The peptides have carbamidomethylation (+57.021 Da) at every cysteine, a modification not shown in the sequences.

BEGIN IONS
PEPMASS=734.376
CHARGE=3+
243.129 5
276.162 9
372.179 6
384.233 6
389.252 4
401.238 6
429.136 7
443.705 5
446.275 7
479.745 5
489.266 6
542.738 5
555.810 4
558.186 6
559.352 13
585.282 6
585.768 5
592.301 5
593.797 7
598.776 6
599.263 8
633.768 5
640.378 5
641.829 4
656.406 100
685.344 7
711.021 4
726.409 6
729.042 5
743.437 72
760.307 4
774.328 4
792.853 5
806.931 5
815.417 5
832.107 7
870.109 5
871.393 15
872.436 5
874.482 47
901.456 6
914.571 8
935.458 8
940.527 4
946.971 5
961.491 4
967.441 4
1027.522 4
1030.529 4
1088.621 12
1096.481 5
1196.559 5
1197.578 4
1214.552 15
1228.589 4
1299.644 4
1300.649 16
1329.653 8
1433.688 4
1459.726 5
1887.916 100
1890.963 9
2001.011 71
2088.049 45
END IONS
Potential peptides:
- LSISGNYNLETLMSPLGITR with a sodium ion in place of a proton (+21.982 Da) (unlocalised) 0.90
Assignments: 276.162 y2, 389.252 y3, 401.238 b4, 446.275 y4, 559.352 y5, 656.406 y6, 726.409 y7-NH3, 743.437 y7, 815.417 y14++, 872.436 y15++, 874.482 y8, 935.458 y17-H2O++, 1088.621 y10, 1096.481 b10-NH3, 1196.559 b11-H2O, 1214.552 b11, 1887.916 y17, 2001.011 y18, 2088.049 y19

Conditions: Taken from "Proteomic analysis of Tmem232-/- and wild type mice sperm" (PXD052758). Sample species: Mus musculus. Recorded for this sample: material: sperm from caudal epididymis; time: 8 weeks old; multiplexed genotypes: Tmem232 knockout and wild type. Protease: trypsin. MS used: timsTOF Pro. These are deconvoluted peaks, so an ion of higher charge, the precursor included, can appear at its 1+ m/z.